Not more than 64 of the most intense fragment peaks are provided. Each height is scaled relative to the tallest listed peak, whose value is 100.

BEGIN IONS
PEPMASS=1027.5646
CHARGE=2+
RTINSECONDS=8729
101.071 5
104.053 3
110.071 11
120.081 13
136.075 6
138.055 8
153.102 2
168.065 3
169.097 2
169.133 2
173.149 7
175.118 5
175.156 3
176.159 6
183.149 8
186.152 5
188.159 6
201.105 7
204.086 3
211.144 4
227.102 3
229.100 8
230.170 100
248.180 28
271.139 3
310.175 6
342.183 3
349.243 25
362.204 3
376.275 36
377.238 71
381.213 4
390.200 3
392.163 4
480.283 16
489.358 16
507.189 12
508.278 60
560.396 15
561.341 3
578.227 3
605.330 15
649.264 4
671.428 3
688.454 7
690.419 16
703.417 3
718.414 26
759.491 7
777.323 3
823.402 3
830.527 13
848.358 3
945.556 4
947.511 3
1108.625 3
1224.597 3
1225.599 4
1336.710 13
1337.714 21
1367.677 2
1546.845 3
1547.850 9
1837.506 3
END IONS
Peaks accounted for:
376.275 y1
489.358 y2
560.396 y3
688.454 y4
759.491 y5
830.527 y6
945.556 y7
1108.625 y8
1336.710 y10
1546.845 y12
377.238 b1
508.278 b2
605.330 b3
718.414 b4
1224.597 b8
671.428 y4-17
349.243 a1
480.283 a2
690.419 a4
183.149 int PI-28
201.105 int MP-28
211.144 int PI
229.100 int MP
271.139 int AAQ
342.183 int MPI
392.163 int PMY
507.189 int PMYD
578.227 int PMYDA
649.264 int PMYDAA
101.071 immonium Q
104.053 immonium M
120.081 immonium F
136.075 immonium Y
230.170 whole tag
1225.599 b8+i
1337.714 y10+i
Rank 1: [TMT6plex]-FMPIPMYDAAQALK[TMT6plex]
Confidence: firm
Molecular formula: C90[13C]8H154N18[15N]2O23S2
Theoretical neutral mass: 2053.1146 Da
Precursor mass error: +0.0 ppm
Matched intensity: 80%
Protein: F-actin-uncapping protein LRRC16A (Carmil1, Q6EDY6)
Position in protein: 635-648
Stretches of unproven order: P5-M6

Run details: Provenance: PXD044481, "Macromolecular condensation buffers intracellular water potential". Sample: Mus musculus. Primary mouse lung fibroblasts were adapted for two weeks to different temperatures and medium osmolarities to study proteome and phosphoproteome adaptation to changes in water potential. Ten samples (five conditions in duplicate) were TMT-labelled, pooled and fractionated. Conditions of this sample: material: primary lung fibroblasts; tmt channels: control, hypoosmotic, hyperosmotic, low temperature, high temperature (duplicates) mixed in one run. Proteins were proteolysed with trypsin. Run on Q Exactive, fragmented with HCD.